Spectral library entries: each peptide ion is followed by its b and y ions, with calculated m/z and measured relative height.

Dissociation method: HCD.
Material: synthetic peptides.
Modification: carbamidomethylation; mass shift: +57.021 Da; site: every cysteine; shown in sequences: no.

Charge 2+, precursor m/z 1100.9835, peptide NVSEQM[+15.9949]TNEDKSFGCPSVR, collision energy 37
175.12 343 y1
214.12 739 b2
301.15 178 b3
458.27 849 y4
675.32 701 y6
698.32 187 y12++
748.84 159 y13++
822.39 627 y7
909.42 999 y8
1037.52 886 y9
1152.55 386 y10
1281.59 281 y11
1496.68 253 y13

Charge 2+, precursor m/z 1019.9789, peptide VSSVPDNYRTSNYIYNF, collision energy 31
166.09 151 y1
187.11 525 b2
274.14 583 b3
280.13 999 y2
373.21 272 b4
443.19 581 y3
603.79 22 b11++
660.81 78 b12++
719.34 86 y5
742.34 260 b13++
798.89 59 b14++
833.88 158 y13++
920.41 25 y7
1018.50 98 b9
1119.54 27 b10
1177.56 111 y9
1206.57 77 b11
1320.62 183 b12
1340.63 96 y10
1454.67 124 y11
1483.68 310 b13
1596.77 488 b14
1666.75 892 y13
1759.83 108 b15

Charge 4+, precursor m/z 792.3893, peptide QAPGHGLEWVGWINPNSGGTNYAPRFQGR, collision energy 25
175.12 32 y1
200.10 40 b2
416.23 12 y7++
488.74 34 b9++
538.27 30 b10++
541.27 232 y15+++
548.26 14 b6
554.79 17 y9++
566.78 77 b11++
579.28 73 y16+++
605.31 16 y10++
633.82 49 y11++
659.82 111 b12++
661.34 26 b7
662.33 116 y12++
705.85 175 y13++
716.36 40 b13++
762.87 117 y14++
773.38 89 b14++
790.38 40 b8
811.40 999 y15++
868.42 771 y16++
922.45 16 b17++
924.96 230 y17++
936.45 26 b26+++
938.46 26 y25+++
976.46 53 b9
989.82 17 y27+++
1018.00 49 y18++
1046.51 188 y19++
1075.53 72 b10
1096.04 33 y20++
1132.55 131 b11
1318.63 50 b12

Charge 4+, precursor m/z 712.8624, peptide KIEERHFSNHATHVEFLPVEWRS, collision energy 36
106.05 26 y1
242.19 16 b2
262.15 23 y2
289.14 29 y4++
387.20 221 y6++
397.22 11 b6++
448.23 284 y3
470.75 16 b7++
484.24 31 b12+++
500.59 17 y12+++
529.93 185 b13+++
562.95 56 b14+++
571.29 28 b9++
577.27 186 y4
605.97 436 b15+++
639.82 47 b10++
654.99 92 b16+++
675.34 143 b11++
676.34 171 y5
725.86 132 b12++
773.39 999 y6
794.39 227 b13++
843.93 57 b14++
886.48 106 y7
907.45 32 y22+++
908.45 156 b15++
981.98 92 b16++
1033.55 101 y8
1038.52 35 b17++
1162.59 86 y9
1261.66 31 y10

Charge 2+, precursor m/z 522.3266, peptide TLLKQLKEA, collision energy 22
215.14 519 b2
219.10 999 y2
477.80 631 b8++
716.43 579 y6
829.51 603 y7

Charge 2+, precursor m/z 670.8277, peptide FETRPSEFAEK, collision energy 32
147.11 965 y1
276.16 470 y2
277.12 246 b2
347.19 362 y3
378.17 28 b3
404.20 20 y7++
424.20 116 b7++
494.26 251 y4
497.74 252 b8++
532.77 866 y9++
534.27 287 b4
597.29 80 y10++
597.77 52 b10++
623.30 23 y5
718.35 152 b6
807.39 285 y7
847.39 952 b7
963.49 35 y8
994.46 634 b8
1064.54 146 y9
1065.50 999 b9
1193.58 61 y10
1194.54 993 b10

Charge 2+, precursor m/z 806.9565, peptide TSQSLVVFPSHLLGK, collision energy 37
147.11 47 y1
189.09 86 b2
204.13 157 y2
317.15 69 b3
317.22 133 y3
404.18 180 b4
430.30 154 y4
517.26 84 b5
567.36 112 y5
616.33 69 b6
654.39 69 y6
751.45 999 y7
898.51 364 y8
997.58 170 y9
1096.65 171 y10
1209.74 48 y11